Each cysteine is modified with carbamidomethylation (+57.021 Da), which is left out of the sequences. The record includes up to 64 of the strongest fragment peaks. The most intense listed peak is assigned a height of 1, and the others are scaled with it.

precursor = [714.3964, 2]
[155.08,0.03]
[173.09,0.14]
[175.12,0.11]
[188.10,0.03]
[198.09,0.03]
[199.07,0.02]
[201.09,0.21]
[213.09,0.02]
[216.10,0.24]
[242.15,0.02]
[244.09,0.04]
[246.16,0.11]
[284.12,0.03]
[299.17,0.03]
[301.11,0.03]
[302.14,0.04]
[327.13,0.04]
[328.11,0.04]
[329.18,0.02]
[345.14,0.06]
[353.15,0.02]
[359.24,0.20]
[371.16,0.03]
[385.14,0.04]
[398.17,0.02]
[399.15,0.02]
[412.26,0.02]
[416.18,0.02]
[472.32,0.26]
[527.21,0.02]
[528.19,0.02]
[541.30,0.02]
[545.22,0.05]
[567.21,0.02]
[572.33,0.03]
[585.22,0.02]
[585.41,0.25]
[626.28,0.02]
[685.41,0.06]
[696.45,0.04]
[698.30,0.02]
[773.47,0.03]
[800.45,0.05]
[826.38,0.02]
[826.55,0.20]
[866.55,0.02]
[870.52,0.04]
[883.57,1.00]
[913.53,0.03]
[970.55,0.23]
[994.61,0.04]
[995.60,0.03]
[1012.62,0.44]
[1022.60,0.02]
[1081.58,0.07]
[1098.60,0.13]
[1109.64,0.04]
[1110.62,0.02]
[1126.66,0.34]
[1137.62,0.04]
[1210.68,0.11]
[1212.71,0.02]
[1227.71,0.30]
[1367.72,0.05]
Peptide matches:
1) AETNEGLQIILAR [firm]
Mods: none
Error: +0.2 ppm
Bond coverage: 10 of 12
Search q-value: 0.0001
From protein: Coiled-coil and C2 domain-containing protein 1-like isoform X1 (LOC113508184, A0A7E5X3I3)
Protein's organism: Trichoplusia ni
Observed mass: 1426.778 Da
Order taken from the database: A1-E2, L7-Q8
Peak assignments: 173.09 a2+; 175.12 y1+; 188.10 internal-TN-CO; 198.09 internal-TN-H2O; 201.09 b2+; 216.10 internal-TN; 242.15 internal-LQ; 244.09 internal-NE; 246.16 y2+; 284.12 b3-H2O+; 299.17 internal-GLQ; 301.11 internal-NEG; 302.14 b3+; 327.13 internal-ETN-H2O; 345.14 internal-ETN; 359.24 y3+; 398.17 b4-H2O+; 399.15 b4-NH3+; 412.26 internal-GLQI; 416.18 b4+; 472.32 y4+; 527.21 b5-H2O+; 528.19 b5-NH3+; 545.22 b5+; 585.22 b6-NH3+; 585.41 y5+; 696.45 y6-NH3+; 698.30 b7-NH3+; 826.55 y7+; 866.55 y8-NH3+; 883.57 y8+; 994.61 y9-H2O+; 1012.62 y9+; 1109.64 y10-NH3+; 1126.66 y10+; 1210.68 y11-NH3+; 1227.71 y11+

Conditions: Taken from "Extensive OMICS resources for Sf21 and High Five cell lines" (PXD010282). Species listed for the study: Spodoptera frugiperda and Trichoplusia ni. Recorded for this sample: strain: High Five; material: cells; extract: tryptic peptides, high pH reversed-phase prefractionated; method: MaxQuant Andromeda peak list, HCD FTMS. Enzyme used for proteolysis: trypsin. Peaks come from MaxQuant's processed lists, in which most multiply charged fragments are given as 1+.